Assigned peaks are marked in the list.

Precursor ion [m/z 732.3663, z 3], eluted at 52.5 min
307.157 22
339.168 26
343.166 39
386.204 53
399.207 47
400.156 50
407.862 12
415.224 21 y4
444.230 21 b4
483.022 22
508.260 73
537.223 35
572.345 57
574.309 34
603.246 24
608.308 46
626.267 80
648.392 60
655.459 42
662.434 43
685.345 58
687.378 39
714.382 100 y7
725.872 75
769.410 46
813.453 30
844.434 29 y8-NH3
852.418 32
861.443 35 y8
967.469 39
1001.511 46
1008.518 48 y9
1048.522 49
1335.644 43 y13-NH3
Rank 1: QAMIQSALATGDFFGLEPGNK, 90%
Chemical formula: C97H151N25O31S | Theoretical neutral mass: 2194.0729 Da | Error: +1.9 ppm | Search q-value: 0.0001 | Residues whose order the peaks leave open: Q1-I4, Q5-D12, G15-E17, P18-K21

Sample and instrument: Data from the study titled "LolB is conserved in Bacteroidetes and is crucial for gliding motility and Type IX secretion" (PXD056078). Sample source (organism): Flavobacterium johnsoniae. Proteins were digested with trypsin. Spectra were acquired on timsTOF Pro.